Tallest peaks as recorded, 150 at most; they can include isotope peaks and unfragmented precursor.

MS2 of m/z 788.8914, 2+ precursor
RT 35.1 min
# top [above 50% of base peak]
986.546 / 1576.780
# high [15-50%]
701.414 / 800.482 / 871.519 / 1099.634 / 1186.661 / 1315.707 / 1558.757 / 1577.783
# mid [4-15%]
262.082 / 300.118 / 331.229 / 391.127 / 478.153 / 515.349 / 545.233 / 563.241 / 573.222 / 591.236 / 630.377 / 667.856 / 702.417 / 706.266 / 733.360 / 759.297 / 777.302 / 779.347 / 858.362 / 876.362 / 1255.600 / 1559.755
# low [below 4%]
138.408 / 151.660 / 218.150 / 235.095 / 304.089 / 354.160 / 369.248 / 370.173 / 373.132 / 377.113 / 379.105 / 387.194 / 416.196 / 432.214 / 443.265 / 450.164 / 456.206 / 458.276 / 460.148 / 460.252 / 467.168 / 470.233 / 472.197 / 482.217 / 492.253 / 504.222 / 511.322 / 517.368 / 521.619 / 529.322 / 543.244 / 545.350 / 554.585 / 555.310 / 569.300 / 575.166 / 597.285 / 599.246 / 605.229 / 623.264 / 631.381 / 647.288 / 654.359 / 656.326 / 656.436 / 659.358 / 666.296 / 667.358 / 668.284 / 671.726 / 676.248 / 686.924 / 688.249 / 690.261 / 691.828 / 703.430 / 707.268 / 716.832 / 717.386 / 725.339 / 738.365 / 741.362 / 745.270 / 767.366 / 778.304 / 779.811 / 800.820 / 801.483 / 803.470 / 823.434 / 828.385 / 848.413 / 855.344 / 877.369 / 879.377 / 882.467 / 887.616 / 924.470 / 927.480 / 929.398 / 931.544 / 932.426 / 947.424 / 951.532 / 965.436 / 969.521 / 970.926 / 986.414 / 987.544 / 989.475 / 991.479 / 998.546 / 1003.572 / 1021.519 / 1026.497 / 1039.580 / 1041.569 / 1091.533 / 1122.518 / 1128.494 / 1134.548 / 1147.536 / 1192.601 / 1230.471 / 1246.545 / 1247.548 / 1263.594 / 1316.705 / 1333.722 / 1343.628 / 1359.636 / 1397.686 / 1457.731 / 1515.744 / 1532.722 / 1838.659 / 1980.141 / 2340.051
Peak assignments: 1576.780 is p | 986.546 is y10 | 701.414 is y7 | 871.519 is y9 | 800.482 is y8 | 1577.783 is p isotope | 1186.661 is y12 | 1315.707 is y13 | 1099.634 is y11 | 478.153 is b4 | 706.266 is b6 | 702.417 is y7 isotope | 262.082 is b2 | 876.362 is b8 | 563.241 is a5 | 573.222 is b5-18 | 391.127 is b3 | 777.302 is b7 | 858.362 is b8-18 | 630.377 is y6 | 591.236 is b5 | 759.297 is b7-18 | 515.349 is y5 | 331.229 is y3 | 688.249 is b6-18 | 1316.705 is y13 isotope | 738.365 is y14(2+) | 1457.731 is y14-18 | 460.148 is b4-18 | 778.304 is b7 isotope | 707.268 is b6 isotope | 987.544 is y10 isotope | 631.381 is y6 isotope | 877.369 is b8 isotope | 1359.636 is b13 | 801.483 is y8 isotope | 450.164 is a4 | 1246.545 is b12 | 947.424 is b9 | 969.521 is y10-17 | 1247.548 is b12 isotope | 218.150 is y2 | 369.248 is internal-AIIA | 929.398 is b9-18
What it could be:
- TC(cam)ESLDAVADAIIAK | 0.99
Monoisotopic mass: 1575.7814 Da | Precursor error: -8.4 ppm | Share of listed intensity explained: 68% | Backbone bonds with an ion: 12 of 14 | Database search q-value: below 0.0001 | Protein match: Zn(2)-C6 fungal-type domain-containing protein (PDIGIT_LOCUS5532, A0A9W4UD29) | Protein's organism: Periconia digitata | Neutral mass: 1575.768 Da

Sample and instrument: Sampled organism(s): Periconia digitata. Protein cleavage by trypsin. Spectrometer: timsTOF Pro.